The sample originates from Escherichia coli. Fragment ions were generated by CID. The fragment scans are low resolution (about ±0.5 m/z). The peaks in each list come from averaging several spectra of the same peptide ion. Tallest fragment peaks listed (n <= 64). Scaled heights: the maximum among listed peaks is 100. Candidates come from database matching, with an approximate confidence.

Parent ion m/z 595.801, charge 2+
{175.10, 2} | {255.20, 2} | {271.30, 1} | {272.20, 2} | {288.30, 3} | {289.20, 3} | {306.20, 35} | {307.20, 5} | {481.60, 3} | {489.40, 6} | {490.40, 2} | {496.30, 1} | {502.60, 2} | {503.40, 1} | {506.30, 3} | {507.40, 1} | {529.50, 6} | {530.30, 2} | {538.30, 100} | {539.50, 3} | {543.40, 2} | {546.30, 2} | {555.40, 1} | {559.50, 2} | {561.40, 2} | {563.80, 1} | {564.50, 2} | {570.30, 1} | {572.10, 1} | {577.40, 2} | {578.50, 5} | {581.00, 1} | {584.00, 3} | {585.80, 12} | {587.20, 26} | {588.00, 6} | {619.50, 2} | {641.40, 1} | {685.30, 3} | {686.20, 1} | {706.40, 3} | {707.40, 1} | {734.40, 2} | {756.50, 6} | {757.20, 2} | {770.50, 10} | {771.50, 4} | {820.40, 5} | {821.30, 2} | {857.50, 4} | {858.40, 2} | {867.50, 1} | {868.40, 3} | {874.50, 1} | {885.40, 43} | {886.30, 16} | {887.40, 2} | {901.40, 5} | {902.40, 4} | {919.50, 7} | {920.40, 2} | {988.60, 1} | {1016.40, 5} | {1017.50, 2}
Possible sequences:
#1 DRVNSIAEMR [99%]
Molecular formula: C47H83N17O17S
Order not shown by the fragments: S5-I6
Marked peaks: b2-NH3 at 255.20, b2 at 272.20, y2 at 306.20, y4 at 506.30, y9(2+) at 538.30, b6 at 685.30, b6 M+1 at 686.20, y6 at 706.40, y6 M+1 at 707.40, b7 at 756.50, y7 at 820.40, y7 M+1 at 821.30, a8 at 857.50, b8-NH3 at 868.40, b8 at 885.40, b8 M+1 at 886.30, y8-H2O at 901.40, y8 at 919.50, y8 M+1 at 920.40, b9 at 1016.40, b9 M+1 at 1017.50